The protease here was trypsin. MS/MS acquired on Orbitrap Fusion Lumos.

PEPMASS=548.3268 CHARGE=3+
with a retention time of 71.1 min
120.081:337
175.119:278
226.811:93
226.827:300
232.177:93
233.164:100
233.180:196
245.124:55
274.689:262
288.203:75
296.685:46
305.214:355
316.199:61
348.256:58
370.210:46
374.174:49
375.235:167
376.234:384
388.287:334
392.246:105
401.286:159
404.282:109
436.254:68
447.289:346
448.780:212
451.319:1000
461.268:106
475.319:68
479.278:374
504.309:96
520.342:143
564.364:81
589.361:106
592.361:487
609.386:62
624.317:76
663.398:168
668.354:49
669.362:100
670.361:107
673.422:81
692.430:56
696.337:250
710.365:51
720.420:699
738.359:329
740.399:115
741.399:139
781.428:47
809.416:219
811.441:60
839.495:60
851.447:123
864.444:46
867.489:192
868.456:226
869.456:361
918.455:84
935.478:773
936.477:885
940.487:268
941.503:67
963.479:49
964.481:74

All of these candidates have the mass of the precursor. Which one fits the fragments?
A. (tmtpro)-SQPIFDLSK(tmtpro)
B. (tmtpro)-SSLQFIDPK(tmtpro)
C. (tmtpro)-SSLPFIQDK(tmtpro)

Which one? B, (tmtpro)-SSLQFIDPK(tmtpro).

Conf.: confident
Matched peaks: 120.081: F immonium, 274.689: y2++, 305.214: intact tag, 392.246: b1+, 451.319: y1+, 461.268: b2-H2O+, 479.278: b2+, 564.364: a3+, 592.361: b3+, 663.398: y3+, 692.430: a4+, 720.420: b4+, 839.495: a5+, 867.489: b5+